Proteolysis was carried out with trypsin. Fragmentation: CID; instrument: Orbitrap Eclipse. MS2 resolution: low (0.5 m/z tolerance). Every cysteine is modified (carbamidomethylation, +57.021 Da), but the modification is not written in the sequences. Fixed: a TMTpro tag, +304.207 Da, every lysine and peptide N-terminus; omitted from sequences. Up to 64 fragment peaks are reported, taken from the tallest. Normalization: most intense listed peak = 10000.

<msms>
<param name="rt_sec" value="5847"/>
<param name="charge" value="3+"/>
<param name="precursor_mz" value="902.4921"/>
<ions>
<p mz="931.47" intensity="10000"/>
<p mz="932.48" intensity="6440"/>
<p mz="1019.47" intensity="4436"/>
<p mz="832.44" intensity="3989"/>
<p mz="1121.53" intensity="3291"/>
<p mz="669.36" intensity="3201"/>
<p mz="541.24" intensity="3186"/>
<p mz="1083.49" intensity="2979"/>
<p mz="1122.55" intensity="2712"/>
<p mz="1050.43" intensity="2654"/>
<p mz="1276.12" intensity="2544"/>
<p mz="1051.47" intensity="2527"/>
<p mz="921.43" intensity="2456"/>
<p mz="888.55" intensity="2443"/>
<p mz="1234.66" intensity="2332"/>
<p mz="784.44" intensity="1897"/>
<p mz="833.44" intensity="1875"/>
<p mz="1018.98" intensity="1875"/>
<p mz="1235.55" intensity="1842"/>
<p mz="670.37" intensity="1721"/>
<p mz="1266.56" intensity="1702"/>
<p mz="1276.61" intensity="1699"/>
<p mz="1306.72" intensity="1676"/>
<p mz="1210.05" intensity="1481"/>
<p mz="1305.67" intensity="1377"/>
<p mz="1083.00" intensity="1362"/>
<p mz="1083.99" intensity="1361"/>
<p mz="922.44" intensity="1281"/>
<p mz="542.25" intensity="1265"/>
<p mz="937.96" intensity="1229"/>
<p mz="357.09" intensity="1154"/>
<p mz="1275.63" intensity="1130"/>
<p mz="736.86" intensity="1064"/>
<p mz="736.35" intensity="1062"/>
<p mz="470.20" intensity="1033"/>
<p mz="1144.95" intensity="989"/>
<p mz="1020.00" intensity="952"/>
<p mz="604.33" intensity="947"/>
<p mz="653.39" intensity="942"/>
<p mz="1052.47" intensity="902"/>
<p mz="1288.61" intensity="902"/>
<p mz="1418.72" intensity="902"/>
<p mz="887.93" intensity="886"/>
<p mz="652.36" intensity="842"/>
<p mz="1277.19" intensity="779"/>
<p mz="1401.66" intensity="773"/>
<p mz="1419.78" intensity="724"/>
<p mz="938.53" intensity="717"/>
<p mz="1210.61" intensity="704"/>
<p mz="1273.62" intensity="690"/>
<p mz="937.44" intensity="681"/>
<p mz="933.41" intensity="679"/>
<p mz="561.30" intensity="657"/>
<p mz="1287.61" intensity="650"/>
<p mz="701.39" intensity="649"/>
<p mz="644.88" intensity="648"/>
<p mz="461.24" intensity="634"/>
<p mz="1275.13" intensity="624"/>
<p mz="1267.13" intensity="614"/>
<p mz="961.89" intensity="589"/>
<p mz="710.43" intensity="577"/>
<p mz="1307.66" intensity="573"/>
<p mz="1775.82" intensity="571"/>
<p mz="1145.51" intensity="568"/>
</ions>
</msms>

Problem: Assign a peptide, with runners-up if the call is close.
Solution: LGELDVPCVLALAEHDQPGVIR
Probability correct: 99%

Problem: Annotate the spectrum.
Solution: y5 = 541.24; y6 = 669.36; y7 = 784.44; y8 = 921.43; y8++ = 461.24; y9 = 1050.43; y10 = 1121.53; y10++ = 561.30; y11 = 1234.66; y12 = 1305.67; y12++ = 653.39; y13 = 1418.72; y16++ = 887.93; y17++ = 937.96; y21++ = 1144.95; b3 = 604.33; b5 = 832.44; b6 = 931.47; b9 = 1287.61; b11++ = 736.86; b16++ = 1019.47; b17++ = 1083.49; b20++ = 1210.05; b21++ = 1266.56; y6-NH3 = 652.36; y12-NH3 = 1288.61; y13-NH3 = 1401.66; y5 13C = 542.25; y6 13C = 670.37; b5 13C = 833.44; y8 13C = 922.44; b6 13C = 932.48; y10 13C = 1122.55; y11 13C = 1235.55; y13 13C = 1419.78

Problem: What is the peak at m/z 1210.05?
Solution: m/z 1210.05, ion b20++, the first 20 residues (LGELDVPCVLALAEHDQPGV), charge 2+.

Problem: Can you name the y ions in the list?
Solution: y5, y6, y7, y8, y9, y10, y11, y12, y13, y16, y17 and y21.

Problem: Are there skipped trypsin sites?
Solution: No site was missed.

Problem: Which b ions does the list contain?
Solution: b3, b5, b6, b9, b11, b16, b17, b20 and b21.